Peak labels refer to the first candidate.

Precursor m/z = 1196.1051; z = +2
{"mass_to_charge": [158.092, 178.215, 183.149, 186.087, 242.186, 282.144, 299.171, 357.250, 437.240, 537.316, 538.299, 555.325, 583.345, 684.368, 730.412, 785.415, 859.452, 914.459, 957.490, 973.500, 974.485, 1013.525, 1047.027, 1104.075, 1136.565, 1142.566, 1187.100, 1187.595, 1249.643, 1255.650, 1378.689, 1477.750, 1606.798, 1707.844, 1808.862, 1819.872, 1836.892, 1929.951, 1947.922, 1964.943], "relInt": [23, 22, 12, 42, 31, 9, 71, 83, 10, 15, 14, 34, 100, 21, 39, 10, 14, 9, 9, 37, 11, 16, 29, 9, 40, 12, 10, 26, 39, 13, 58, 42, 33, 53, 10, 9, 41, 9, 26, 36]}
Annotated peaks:
a2+	158.092
b2+	186.087
y2-H2O+	242.186
b3-NH3+	282.144
b3+	299.171
y3+	357.250
int(PEPI)	437.240
b5-H2O+	537.316
b5-NH3+	538.299
b5+	555.325
y5+	583.345
b6+	684.368
y6+	730.412
b7+	785.415
y7+	859.452
b8+	914.459
y8+	973.500
b9+	1013.525
y17++	1047.027
y9+	1136.565
b10+	1142.566
precursor-H2O++	1187.100
precursor-NH3++	1187.595
y10+	1249.643
b11+	1255.650
y11+	1378.689
y12+	1477.750
y13+	1606.798
y14+	1707.844
b15+	1808.862
y15-NH3+	1819.872
y15+	1836.892
y16-NH3+	1947.922
y16+	1964.943
Proposed sequence: NALKQETEVELYNEFPEPIK
Estimated confidence: 99%
Mods: none; Elemental formula: C108H167N25O36; Theoretical neutral mass: 2390.2006 Da; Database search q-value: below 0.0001; Organism: Homo sapiens; Neutral mass: 2390.196 Da; Stretches of unproven order: N1-A2, P16-E17, P18-K20

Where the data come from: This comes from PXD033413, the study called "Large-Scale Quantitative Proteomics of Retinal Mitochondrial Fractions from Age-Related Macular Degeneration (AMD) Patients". Species sampled: Homo sapiens. Sample details: material: retinal pigment epithelium, organelle-enriched fraction; clinical group: no AMD (Minnesota Grading System stage 1). The peptides come from proteins digested with trypsin. Run on Orbitrap Fusion Lumos.